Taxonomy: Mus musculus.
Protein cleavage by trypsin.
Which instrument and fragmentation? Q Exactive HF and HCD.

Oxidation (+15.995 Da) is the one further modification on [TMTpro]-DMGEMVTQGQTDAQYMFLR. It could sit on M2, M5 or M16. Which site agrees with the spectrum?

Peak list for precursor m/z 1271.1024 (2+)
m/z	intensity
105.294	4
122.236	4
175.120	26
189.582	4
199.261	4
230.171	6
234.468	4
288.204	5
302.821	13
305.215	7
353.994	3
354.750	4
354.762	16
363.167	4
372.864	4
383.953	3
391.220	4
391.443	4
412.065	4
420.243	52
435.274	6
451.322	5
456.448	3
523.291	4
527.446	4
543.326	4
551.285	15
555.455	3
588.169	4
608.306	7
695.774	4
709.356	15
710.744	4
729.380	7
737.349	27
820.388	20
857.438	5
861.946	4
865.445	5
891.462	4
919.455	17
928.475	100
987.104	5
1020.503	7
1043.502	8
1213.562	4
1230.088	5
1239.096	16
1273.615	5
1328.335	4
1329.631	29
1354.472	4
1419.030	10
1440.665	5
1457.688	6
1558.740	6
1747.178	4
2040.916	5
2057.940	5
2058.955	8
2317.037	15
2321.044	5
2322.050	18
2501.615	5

Assigned site M5: [TMTpro]-DMGEM[Oxidation]VTQGQTDAQYMFLR. The site that agrees with b(2) at 551.285, b(3) at 608.306 and b(4) at 737.349 is M5 and not M2. y(7) at 928.475, y(8) at 1043.502 and y(11) at 1329.631 can be explained by M5 but not by M16.

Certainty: secure
Peak identities: y(1) (175.120), y(2) (288.204), whole tag (305.215), internal AQY (363.167), b(1) (420.243), y(3) (435.274), a(2) (523.291), b(2) (551.285), b(3) (608.306), a(4) (709.356), y(5) (729.380), b(4) (737.349), b(5)-CH4SO (820.388), y(6) (857.438), b(6)-CH4SO (919.455), y(7) (928.475), b(7)-CH4SO (1020.503), y(8) (1043.502), prec-CH4SO^2 (1239.096), y(11) (1329.631), y(12)-NH3 (1440.665), y(12) (1457.688), y(13) (1558.740), y(18)-CH4SO (2057.940), y(18)-CH4SO M+1 (2058.955)